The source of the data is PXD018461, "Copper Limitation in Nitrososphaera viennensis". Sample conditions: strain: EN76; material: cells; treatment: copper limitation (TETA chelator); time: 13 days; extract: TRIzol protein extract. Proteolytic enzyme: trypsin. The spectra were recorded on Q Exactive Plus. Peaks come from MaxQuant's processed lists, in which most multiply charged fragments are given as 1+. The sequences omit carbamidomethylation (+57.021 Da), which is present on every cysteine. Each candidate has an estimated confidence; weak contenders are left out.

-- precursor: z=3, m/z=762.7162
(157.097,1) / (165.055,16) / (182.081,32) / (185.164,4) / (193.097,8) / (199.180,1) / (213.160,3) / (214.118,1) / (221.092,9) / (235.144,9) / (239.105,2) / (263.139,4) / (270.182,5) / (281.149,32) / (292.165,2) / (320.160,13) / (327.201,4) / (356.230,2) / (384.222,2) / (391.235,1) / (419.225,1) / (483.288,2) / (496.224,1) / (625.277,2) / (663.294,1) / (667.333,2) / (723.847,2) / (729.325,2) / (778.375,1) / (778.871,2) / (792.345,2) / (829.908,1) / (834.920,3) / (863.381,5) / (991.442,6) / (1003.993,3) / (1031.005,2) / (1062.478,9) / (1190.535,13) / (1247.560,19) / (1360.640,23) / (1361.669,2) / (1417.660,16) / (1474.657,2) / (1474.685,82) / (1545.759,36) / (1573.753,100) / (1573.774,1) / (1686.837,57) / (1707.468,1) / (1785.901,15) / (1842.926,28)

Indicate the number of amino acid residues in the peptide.
Residue count: 22.

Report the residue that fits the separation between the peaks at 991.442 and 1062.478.
The peaks are 71.036 apart, matching alanine (A) with residue mass 71.037.

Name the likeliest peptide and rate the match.
GIMSHHEAQAQGLGGVLVGYVY, probability 99%

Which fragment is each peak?
y1+ = 182.081, y2+ = 281.149, b7+ = 792.345, b8+ = 863.381, b9+ = 991.442, b9++ = 496.224, b10+ = 1062.478, b11+ = 1190.535, b12+ = 1247.560, b13+ = 1360.640, b14+ = 1417.660, b15+ = 1474.685, b16+ = 1573.753, b17+ = 1686.837, b18+ = 1785.901, b19+ = 1842.926, y2-H2O+ = 263.139, b16-H2O++ = 778.375, b16-NH3++ = 778.871, b17-H2O++ = 834.920, a16+ = 1545.759, int. GV = 157.097, int. VL-CO = 185.164, int. GY-CO = 193.097, int. VL = 213.160, int. GGV = 214.118, int. GY = 221.092, int. GVL = 270.182, int. VGY = 320.160, int. LGGV = 327.201

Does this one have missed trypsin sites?
It has none.

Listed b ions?
b7, b8, b9, b10, b11, b12, b13, b14, b15, b16, b17, b18 and b19.